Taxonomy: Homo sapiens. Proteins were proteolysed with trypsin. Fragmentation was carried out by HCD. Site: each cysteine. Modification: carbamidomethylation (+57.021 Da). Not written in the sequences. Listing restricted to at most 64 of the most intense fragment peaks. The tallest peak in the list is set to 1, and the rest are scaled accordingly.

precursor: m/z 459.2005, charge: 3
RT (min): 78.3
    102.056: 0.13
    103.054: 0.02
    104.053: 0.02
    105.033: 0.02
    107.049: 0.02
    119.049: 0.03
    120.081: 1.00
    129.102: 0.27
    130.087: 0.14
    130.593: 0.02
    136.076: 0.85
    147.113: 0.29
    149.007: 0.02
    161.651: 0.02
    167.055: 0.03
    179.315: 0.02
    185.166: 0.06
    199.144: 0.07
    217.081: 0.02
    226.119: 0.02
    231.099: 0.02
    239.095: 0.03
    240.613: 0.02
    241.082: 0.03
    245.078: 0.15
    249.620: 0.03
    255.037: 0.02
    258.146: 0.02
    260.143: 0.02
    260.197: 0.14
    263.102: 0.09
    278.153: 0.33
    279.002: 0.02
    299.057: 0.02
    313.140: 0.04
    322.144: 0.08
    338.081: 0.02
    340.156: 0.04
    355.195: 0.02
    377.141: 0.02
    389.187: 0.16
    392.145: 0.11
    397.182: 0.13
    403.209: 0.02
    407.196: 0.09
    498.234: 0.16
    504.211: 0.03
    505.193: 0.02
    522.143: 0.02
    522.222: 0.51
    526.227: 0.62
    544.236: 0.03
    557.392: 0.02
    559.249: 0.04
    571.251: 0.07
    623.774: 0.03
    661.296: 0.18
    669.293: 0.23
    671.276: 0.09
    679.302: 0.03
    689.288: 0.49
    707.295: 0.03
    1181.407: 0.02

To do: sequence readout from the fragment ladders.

With a charge of 3+, the precursor at m/z 459.2005 amounts to 1374.580 Da as a neutral molecule.

y ladder as read from the C-terminus, with water plus a proton (19.018) as the base:
y1 147.113: +128.095 = K
y2 278.153: +131.040 = M
y3 407.196: +129.043 = E
y4 522.222: +115.026 = D
y5 669.293: +147.071 = F
Whole peptide (MH+) minus the last y ion: 706.29 = a gap, not read here

b series, read from the N-terminus, beginning at a proton (1.007):
b(n) 544.236: +543.229 = a gap, not read here
b(n) 707.295: +163.059 = Y

These singly charged ions give only part of the sequence: {543.229}YFDEMK.

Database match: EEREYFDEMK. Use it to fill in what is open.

543.229 Da is EERE, whose residues add up to 543.229.
Calculated mass 1374.576 Da; observed 1374.580 Da.

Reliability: 0.99
Fragment assignments: 120.08 -> Imm-F | 136.08 -> Imm-Y | 526.23 -> b4-H2O | 522.22 -> y4 | 689.29 -> b5-H2O | 278.15 -> y2 | 147.11 -> y1 | 129.10 -> y1-H2O | 669.29 -> y5 | 389.19 -> y3-H2O | 245.08 -> int(DE) | 130.09 -> y1-NH3 | 102.06 -> a1 | 397.18 -> b3-H2O | 392.15 -> int(FDE) | 407.20 -> y3 | 263.10 -> int(FD) | 559.25 -> y8 2+ | 707.30 -> b5 | 544.24 -> b4 | 623.77 -> y9 2+ | 504.21 -> y4-H2O | 241.08 -> b2-H2O | 679.30 -> a5 | 231.10 -> a2 | 505.19 -> y4-NH3 | 104.05 -> Imm-M | 260.14 -> y2-H2O | 217.08 -> int(DE-CO)